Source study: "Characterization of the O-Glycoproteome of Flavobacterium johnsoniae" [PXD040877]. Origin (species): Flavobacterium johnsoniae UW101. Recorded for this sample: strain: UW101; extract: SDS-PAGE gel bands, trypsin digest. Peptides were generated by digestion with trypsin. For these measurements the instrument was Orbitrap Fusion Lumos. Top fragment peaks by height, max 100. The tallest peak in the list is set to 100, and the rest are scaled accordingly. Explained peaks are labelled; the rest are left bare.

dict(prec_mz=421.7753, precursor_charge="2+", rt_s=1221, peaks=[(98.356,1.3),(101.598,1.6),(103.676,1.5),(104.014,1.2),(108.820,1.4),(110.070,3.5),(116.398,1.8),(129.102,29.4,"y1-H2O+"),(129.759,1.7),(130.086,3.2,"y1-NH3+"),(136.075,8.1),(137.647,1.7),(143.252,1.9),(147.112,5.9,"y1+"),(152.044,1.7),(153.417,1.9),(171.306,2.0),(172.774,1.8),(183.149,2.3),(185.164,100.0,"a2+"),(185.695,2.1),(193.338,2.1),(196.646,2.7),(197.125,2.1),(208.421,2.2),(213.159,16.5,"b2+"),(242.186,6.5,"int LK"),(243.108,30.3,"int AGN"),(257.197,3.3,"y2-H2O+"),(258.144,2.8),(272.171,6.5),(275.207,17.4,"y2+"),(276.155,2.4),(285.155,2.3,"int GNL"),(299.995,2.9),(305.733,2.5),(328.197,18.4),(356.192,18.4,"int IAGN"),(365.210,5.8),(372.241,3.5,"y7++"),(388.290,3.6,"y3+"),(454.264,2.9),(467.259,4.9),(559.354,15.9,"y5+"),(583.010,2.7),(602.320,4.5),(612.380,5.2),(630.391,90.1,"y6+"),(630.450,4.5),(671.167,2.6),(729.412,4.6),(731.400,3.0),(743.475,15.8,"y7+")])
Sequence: VIAGNLKK, 99%
Modified residues: none | Elemental formula: C38H71N11O10 | Share of listed intensity explained: 75% | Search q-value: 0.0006 | Measured neutral mass: 841.536 Da | Residues the ladder does not order: G4-N5